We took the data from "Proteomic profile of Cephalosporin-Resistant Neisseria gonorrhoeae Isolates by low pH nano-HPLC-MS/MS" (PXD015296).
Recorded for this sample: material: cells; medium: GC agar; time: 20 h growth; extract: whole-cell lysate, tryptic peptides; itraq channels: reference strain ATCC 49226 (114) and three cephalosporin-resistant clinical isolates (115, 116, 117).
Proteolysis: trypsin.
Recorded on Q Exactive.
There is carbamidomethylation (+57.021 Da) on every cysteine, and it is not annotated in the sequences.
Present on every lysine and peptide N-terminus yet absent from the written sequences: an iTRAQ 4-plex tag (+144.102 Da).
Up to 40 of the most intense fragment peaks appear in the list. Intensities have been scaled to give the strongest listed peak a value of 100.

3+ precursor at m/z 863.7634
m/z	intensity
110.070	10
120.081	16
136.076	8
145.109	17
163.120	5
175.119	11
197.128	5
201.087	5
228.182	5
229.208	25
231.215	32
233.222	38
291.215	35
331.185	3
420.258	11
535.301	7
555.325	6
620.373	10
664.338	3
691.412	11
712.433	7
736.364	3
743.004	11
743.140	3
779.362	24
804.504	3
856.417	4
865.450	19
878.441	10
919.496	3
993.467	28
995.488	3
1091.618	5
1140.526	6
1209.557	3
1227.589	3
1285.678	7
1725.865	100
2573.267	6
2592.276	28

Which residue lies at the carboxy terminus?
K (lysine).

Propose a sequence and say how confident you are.
VYGAEDVDFSAEASAEIASLEK
Conf.: very high, 99%
Other candidates: nothing close

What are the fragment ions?
120.081 (immonium F), 136.076 (immonium Y), 145.109 (tag ion), 291.215 (y1), 420.258 (y2), 535.301 (b4), 620.373 (y4), 664.338 (b5), 691.412 (y5), 779.362 (b6), 804.504 (y6), 856.417 (y15++), 878.441 (b7), 993.467 (b8), 1091.618 (y9), 1140.526 (b9), 1209.557 (b10-H2O), 1227.589 (b10)

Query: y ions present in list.
y1, y2, y4, y5, y6, y9 and y15.

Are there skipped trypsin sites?
It has none.

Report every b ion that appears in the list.
b4, b5, b6, b7, b8, b9 and b10.